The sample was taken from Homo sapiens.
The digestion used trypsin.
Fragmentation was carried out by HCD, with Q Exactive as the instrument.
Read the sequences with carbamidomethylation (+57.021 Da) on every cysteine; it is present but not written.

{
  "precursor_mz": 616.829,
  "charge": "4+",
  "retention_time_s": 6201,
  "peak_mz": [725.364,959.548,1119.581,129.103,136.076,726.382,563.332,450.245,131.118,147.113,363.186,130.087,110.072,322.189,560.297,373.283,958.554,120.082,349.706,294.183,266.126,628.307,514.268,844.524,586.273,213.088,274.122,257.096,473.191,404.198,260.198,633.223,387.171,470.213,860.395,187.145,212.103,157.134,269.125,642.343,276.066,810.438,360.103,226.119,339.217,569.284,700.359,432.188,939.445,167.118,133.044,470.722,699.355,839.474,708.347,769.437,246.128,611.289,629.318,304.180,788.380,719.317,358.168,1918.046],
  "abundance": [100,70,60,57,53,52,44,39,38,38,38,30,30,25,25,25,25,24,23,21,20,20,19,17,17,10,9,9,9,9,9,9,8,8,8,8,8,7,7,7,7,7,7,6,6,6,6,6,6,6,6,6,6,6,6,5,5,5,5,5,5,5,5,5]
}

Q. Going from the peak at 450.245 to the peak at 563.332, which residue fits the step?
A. For a gap of 113.087, the match is leucine or isoleucine (L/I), with residue mass 113.084.

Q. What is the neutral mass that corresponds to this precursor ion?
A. Multiplying (m/z − 1.00728) by 4 gives a neutral mass of 2463.287 Da.

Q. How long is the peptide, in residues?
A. 21 residues long.

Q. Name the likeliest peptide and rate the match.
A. AIHQLYLDSNKIETIPNGYFK [99%]

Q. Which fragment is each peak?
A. 110.07 is imm H; 120.08 is imm F; 129.10 is y1-H2O; 130.09 is y1-NH3; 136.08 is imm Y; 147.11 is y1; 157.13 is a2; 167.12 is b2-H2O; 212.10 is internal PN; 266.13 is internal HQ; 269.13 is internal PNG; 294.18 is y2; 304.18 is b3-H2O; 322.19 is b3; 363.19 is y6++; 432.19 is internal PNGY; 450.25 is b4; 514.27 is y4; 563.33 is b5; 569.28 is b10-H2O++; 611.29 is y5-NH3; 628.31 is y5; 642.34 is b11++; 725.36 is y6; 839.47 is b7

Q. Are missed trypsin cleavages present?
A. 1 skipped, after K11.

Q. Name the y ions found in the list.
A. y1, y2, y4, y5 and y6.